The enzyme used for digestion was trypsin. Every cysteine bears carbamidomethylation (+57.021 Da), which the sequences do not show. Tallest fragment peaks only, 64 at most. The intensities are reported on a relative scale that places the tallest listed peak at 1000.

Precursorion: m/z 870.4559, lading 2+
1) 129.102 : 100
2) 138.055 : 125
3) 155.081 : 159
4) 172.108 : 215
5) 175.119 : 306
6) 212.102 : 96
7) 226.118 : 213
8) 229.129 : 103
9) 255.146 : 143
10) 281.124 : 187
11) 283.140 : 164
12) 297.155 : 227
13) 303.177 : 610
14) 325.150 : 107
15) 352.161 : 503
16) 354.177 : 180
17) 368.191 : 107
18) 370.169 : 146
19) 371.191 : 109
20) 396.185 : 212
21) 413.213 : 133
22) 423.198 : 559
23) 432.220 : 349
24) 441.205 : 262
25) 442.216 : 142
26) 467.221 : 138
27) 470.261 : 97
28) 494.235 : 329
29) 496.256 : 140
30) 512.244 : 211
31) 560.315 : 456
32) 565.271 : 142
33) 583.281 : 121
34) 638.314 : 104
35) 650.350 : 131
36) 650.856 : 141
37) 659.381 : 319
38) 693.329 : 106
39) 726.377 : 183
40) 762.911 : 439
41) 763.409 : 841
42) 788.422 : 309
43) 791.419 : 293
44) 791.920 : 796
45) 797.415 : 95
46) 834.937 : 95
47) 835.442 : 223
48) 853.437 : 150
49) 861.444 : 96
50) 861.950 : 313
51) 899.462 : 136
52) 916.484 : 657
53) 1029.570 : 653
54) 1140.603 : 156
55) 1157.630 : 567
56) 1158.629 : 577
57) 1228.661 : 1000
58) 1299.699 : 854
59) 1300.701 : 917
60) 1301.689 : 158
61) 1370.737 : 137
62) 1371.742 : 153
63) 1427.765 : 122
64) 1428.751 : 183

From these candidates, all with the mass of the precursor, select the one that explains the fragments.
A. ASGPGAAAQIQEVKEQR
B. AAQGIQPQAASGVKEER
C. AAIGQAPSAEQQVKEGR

Option A, ASGPGAAAQIQEVKEQR. Matched fragment ions of the b and y series: 21 for A, 2 for B and 2 for C.

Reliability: very high
Assignments:
175.119: y1 +R
303.177: y2 +Q
432.220: y3 +E
560.315: y4 +K
659.381: y5 +V
788.422: y6 +E
916.484: y7 +Q
1029.570: y8 +I
1157.630: y9 +Q
1228.661: y10 +A
1299.699: y11 +A
650.350: y11^2
1370.737: y12 +A
1427.765: y13 +G
762.911: y14^2 +P
791.419: y15^2 +G
834.937: y16^2 +S
370.169: b5
441.205: b6 +A
512.244: b7 +A
583.281: b8 +A
899.462: y7-NH3
1140.603: y9-NH3
352.161: b5-H2O
423.198: b6-H2O
494.235: b7-H2O
565.271: b8-H2O
693.329: b9-H2O
413.213: a6
861.444: precursor-H2O^2
861.950: precursor-NH3^2
155.081: internal GP
212.102: internal GPG
226.118: internal PGA
283.140: internal GPGA
297.155: internal PGAA
368.191: internal PGAAA
371.191: internal IQE
470.261: internal IQEV
650.856: y11^2 isotope
1158.629: y9 isotope
1300.701: y11 isotope
1371.742: y12 isotope